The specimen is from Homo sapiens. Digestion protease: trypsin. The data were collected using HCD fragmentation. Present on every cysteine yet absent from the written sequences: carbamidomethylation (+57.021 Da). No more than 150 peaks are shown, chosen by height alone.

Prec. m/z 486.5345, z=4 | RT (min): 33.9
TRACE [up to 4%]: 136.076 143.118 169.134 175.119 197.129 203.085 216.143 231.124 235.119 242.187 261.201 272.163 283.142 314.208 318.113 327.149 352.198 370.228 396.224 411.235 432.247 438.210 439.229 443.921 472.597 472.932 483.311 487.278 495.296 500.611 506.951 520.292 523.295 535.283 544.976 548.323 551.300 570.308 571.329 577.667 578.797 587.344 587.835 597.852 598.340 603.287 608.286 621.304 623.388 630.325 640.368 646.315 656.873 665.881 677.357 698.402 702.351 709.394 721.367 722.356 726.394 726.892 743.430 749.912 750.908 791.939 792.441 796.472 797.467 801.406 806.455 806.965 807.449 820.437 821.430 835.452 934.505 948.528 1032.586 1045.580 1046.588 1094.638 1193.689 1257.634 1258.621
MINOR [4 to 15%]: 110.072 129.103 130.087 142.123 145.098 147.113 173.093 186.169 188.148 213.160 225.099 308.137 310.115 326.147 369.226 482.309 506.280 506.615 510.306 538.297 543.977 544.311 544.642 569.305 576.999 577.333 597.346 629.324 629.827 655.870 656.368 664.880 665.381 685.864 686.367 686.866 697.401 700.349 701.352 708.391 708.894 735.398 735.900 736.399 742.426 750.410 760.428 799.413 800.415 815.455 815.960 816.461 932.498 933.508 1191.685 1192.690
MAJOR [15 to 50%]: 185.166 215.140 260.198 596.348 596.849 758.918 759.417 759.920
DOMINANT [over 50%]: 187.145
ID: TIVITSHPGQIVKHGDIK (prob. 99%)
Modified residues: none
Molecular formula: C87H147N25O25
Calculated monoisotopic mass: 1942.1000 Da
Intensity explained: 70%
Source protein: DnaJ homolog subfamily A member 1 (DNAJA1, P31689)
Location: 284-301
Order taken from the database: T1-I2, G9-I11, G15-D16
What each peak is:
147.11 y1
260.20 y2
432.25 y4
569.31 y5
697.40 y6
796.47 y7
1094.64 y10
1191.69 y11
596.35 y11²⁺
664.88 y12²⁺
708.39 y13²⁺
472.60 y13³⁺
758.92 y14²⁺
506.28 y14³⁺
815.46 y15²⁺
543.98 y15³⁺
577.00 y16³⁺
215.14 b2
314.21 b3
129.10 y1-H2O
130.09 y1-NH3
242.19 y2-H2O
551.30 y5-H2O
510.31 y9-H2O²⁺
587.34 y11-H2O²⁺
587.84 y11-NH3²⁺
655.87 y12-H2O²⁺
749.91 y14-H2O²⁺
750.41 y14-NH3²⁺
806.46 y15-H2O²⁺
197.13 b2-H2O
187.15 a2
185.17 int. IV-CO
213.16 int. IV
225.10 int. SH
235.12 int. HP
283.14 int. PGQ
308.14 int. TSH-H2O
310.12 int. HGD
326.15 int. TSH
396.22 int. PGQI
438.21 int. KHGD
439.23 int. ITSH
495.30 int. PGQIV
623.39 int. PGQIVK
110.07 imm. H
186.17 int. IV-CO 13C
188.15 a2 13C
216.14 b2 13C
261.20 y2 13C
327.15 int. TSH 13C
472.93 y13³⁺ 13C
506.62 y14³⁺ 13C
506.95 y14³⁺ 13C2
544.31 y15³⁺ 13C
544.64 y15³⁺ 13C2
544.98 y15³⁺ 13C3
570.31 y5 13C
577.33 y16³⁺ 13C
577.67 y16³⁺ 13C2
596.85 y11²⁺ 13C
597.35 y11²⁺ 13C2
597.85 y11²⁺ 13C3
656.37 y12-H2O²⁺ 13C
656.87 y12-H2O²⁺ 13C2
665.38 y12²⁺ 13C
665.88 y12²⁺ 13C2
698.40 y6 13C
708.89 y13²⁺ 13C
709.39 y13²⁺ 13C2
750.91 y14-NH3²⁺ 13C
759.42 y14²⁺ 13C
759.92 y14²⁺ 13C2
815.96 y15²⁺ 13C
816.46 y15²⁺ 13C2
1192.69 y11 13C
1193.69 y11 13C2